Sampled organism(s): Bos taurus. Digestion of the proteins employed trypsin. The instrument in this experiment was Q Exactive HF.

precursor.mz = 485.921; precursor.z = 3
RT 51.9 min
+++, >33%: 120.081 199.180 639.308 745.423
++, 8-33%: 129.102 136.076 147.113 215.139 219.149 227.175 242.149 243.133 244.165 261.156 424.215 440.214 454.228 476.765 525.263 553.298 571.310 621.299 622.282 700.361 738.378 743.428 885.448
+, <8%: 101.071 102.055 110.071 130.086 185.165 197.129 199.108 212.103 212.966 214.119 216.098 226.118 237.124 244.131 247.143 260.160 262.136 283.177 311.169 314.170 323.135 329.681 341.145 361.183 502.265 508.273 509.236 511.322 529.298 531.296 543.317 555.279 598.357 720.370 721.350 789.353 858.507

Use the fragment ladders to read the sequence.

The precursor appears at m/z 485.921 with charge 3+; its neutral mass is 1454.741 Da.

The y ladder begins at 19.018 (water plus a proton) and is read from the C-terminus:
y1 147.113: +128.095 = K
y2 261.156: +114.043 = N
y3 424.215: +163.059 = Y
y4 525.263: +101.048 = T
y5 639.308: +114.045 = N
y6 738.378: +99.070 = V
y7 885.448: +147.070 = F
What remains between the final y ion and the whole peptide (MH+)? 570.30 = residues left unassigned

Beginning at a proton (1.007), read the b ions from the N-terminus:
b2 243.133: +242.126 = possibly E + L/I, or K + N
b3 314.170: +71.037 = A
b? 571.310: +257.140 = possibly E + K, or R + T

These steps get as far as [242.126]A[257.140]FVNTYNK, leaving the gaps open.

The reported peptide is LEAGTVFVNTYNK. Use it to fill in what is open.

LE accounts for the 242.126 gap (calc. 242.127).
GTV accounts for the 257.140 gap (calc. 257.138).
The peptide's calculated mass is 1454.741 Da.

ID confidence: 99%
Peaks accounted for: 120.081 (F immonium), 639.308 (y_5), 261.156 (y_2), 129.102 (y_1-H2O), 215.139 (a_2), 738.378 (y_6), 243.133 (b_2), 622.282 (y_5-NH3), 147.113 (y_1), 136.076 (Y immonium), 219.149 (int(VF-CO)), 553.298 (b_6-H2O), 454.228 (b_5-H2O), 525.263 (y_4), 424.215 (y_3), 571.310 (b_6), 885.448 (y_7), 621.299 (y_5-H2O), 700.361 (b_7-H2O), 247.143 (int(VF)), 130.086 (y_1-NH3), 216.098 (int(NT)), 721.350 (y_6-NH3), 244.131 (y_2-NH3), 214.119 (int(VN)), 361.183 (y_6-NH3 2+), 314.170 (b_3), 720.370 (y_6-H2O), 102.055 (E immonium)